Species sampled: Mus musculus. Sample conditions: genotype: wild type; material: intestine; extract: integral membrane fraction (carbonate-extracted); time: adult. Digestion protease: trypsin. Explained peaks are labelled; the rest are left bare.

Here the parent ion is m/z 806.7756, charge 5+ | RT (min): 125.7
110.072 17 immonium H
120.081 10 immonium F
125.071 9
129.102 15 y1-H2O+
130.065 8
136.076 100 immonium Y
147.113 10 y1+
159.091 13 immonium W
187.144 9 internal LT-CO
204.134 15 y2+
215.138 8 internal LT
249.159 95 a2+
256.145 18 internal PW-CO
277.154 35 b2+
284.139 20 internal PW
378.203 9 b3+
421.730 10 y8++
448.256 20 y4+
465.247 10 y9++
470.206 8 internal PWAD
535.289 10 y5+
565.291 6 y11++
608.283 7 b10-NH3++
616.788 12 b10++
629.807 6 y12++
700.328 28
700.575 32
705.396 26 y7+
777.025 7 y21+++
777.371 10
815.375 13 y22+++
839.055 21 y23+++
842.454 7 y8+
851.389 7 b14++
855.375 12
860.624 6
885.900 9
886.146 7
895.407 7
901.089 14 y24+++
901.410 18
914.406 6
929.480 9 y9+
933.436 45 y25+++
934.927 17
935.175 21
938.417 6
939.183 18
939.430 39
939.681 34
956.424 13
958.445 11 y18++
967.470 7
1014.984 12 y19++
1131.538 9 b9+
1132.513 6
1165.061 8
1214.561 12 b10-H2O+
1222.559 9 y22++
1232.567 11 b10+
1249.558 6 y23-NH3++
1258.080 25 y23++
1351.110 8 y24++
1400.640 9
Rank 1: YLTLTHNC(pam)NTPWADNWLVDRGDDEAESHGLSPFGK
Confidence in the match: likely
Observed mass: 4028.842 Da